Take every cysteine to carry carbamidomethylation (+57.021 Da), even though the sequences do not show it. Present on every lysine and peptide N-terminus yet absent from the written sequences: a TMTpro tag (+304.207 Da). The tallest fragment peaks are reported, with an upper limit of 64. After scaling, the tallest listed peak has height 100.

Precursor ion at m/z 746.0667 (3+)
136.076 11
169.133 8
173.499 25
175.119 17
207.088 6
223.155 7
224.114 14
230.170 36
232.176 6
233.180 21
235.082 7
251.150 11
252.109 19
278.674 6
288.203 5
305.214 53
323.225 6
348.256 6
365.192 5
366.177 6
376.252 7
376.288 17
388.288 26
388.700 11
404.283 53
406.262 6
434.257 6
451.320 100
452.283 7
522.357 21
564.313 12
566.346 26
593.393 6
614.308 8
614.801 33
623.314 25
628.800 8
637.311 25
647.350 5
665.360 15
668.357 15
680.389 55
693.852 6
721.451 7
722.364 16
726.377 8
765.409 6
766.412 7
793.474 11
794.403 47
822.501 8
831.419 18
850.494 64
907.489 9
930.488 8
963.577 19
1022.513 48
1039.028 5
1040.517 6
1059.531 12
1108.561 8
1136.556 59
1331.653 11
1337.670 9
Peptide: VCTELDNHLGINDK [very strong]
PTMs: only the fixed ones
Molecular formula: C83[13C]14H160N22[15N]4O31S
Calculated mass: 2235.1815 Da
Mass error: -1.4 ppm
Intensity explained: 62%
Bonds covered: 13 of 13
Order not shown by the fragments: none
Assignments: 451.320 -> y1+; 850.494 -> y5+; 1136.556 -> b7+; 680.389 -> y3+; 404.283 -> b1+; 305.214 -> tag ion; 1022.513 -> b6+; 794.403 -> b4+; 566.346 -> y2+; 637.311 -> b8++; 963.577 -> y6+; 252.109 -> int NH; 376.288 -> a1+; 722.364 -> b10++; 665.360 -> b3+; 224.114 -> int NH-CO; 564.313 -> b2+; 251.150 -> int HL; 793.474 -> y4+; 907.489 -> b5+; 1108.561 -> a7+; 628.800 -> b8-NH3++; 766.412 -> a4+; 223.155 -> int HL-CO; 693.852 -> b9++; 647.350 -> b3-H2O+; 365.192 -> int NHL
Further peaks fit a co-eluting peptide: AYEYVECPVTGAAAK [z=3] - 522.357 -> y2+; 593.393 -> y3+; 668.357 -> b3+; 721.451 -> y5+; 822.501 -> y6+; 831.419 -> b4+; 930.488 -> b5+; 1059.531 -> b6+

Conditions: organism=Rattus norvegicus. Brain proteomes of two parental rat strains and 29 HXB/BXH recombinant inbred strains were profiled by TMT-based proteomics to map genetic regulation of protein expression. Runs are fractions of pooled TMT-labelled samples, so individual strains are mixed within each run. Conditions of this sample: material: whole brain. For digestion, trypsin was used. Spectra were acquired by HCD fragmentation; the instrument was Orbitrap Fusion.